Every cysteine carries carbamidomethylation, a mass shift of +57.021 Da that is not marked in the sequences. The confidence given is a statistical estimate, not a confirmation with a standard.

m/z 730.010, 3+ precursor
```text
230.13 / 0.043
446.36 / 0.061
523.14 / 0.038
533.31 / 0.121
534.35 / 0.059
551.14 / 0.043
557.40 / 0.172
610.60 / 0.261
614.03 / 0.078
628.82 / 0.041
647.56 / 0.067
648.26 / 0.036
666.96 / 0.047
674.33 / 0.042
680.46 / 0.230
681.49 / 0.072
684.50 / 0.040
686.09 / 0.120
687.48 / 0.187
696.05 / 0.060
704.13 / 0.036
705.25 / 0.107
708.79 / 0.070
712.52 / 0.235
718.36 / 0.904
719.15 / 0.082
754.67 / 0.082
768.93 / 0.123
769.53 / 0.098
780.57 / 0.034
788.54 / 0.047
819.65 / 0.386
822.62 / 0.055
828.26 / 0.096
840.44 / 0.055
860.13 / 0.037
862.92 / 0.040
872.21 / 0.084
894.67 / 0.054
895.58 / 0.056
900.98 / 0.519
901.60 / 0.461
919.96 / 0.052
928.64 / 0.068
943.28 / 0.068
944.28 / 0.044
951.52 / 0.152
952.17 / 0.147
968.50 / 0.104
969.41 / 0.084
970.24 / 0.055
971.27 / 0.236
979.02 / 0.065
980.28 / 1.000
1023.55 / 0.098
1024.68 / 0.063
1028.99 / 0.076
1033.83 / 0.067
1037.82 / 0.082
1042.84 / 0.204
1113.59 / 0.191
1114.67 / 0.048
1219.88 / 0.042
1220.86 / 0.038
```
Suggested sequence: NDGTYTYFLPDIAYHFDK(+8)
Certainty: 99%
Molecular formula: C97[13C]6H138N20[15N]2O31; Backbone bonds with an ion: 10 of 17; Protein's organism: Staphylococcus aureus
Annotation:
```text
230.13 / 0.043 = b2
446.36 / 0.061 = unknown
523.14 / 0.038 = unknown
533.31 / 0.121 = b5-H2O
534.35 / 0.059 = unknown
551.14 / 0.043 = b5
557.40 / 0.172 = y9^2
610.60 / 0.261 = unknown
614.03 / 0.078 = y10^2
628.82 / 0.041 = unknown
647.56 / 0.067 = unknown
648.26 / 0.036 = unknown
666.96 / 0.047 = unknown
674.33 / 0.042 = unknown
680.46 / 0.230 = unknown
681.49 / 0.072 = unknown
684.50 / 0.040 = unknown
686.09 / 0.120 = unknown
687.48 / 0.187 = y11^2
696.05 / 0.060 = unknown
704.13 / 0.036 = unknown
705.25 / 0.107 = unknown
708.79 / 0.070 = unknown
712.52 / 0.235 = unknown
718.36 / 0.904 = unknown
719.15 / 0.082 = unknown
754.67 / 0.082 = unknown
768.93 / 0.123 = y12^2
769.53 / 0.098 = unknown
780.57 / 0.034 = unknown
788.54 / 0.047 = y6
819.65 / 0.386 = y13^2
822.62 / 0.055 = unknown
828.26 / 0.096 = unknown
840.44 / 0.055 = unknown
860.13 / 0.037 = unknown
862.92 / 0.040 = unknown
872.21 / 0.084 = unknown
894.67 / 0.054 = unknown
895.58 / 0.056 = unknown
900.98 / 0.519 = y14^2
901.60 / 0.461 = y7
919.96 / 0.052 = unknown
928.64 / 0.068 = unknown
943.28 / 0.068 = unknown
944.28 / 0.044 = unknown
951.52 / 0.152 = unknown
952.17 / 0.147 = unknown
968.50 / 0.104 = unknown
969.41 / 0.084 = unknown
970.24 / 0.055 = unknown
971.27 / 0.236 = y16-H2O^2
979.02 / 0.065 = unknown
980.28 / 1.000 = y16^2
1023.55 / 0.098 = unknown
1024.68 / 0.063 = unknown
1028.99 / 0.076 = unknown
1033.83 / 0.067 = unknown
1037.82 / 0.082 = y17^2
1042.84 / 0.204 = unknown
1113.59 / 0.191 = y9
1114.67 / 0.048 = y9 M+1
1219.88 / 0.042 = unknown
1220.86 / 0.038 = unknown
```

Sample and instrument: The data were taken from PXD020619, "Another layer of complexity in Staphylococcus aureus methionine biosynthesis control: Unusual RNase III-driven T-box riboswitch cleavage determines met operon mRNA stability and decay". The material is from Staphylococcus aureus subsp. aureus str. Newman. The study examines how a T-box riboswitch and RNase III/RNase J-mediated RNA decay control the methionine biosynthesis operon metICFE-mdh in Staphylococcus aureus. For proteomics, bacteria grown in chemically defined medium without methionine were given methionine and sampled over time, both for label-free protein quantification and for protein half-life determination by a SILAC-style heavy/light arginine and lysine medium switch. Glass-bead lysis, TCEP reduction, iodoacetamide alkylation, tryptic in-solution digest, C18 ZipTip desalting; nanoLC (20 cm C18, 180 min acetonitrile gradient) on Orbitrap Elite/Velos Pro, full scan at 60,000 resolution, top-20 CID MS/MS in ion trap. The protease used was trypsin. The fragments were produced by CID. Fragments were measured at unit resolution, so match them within 0.5 m/z.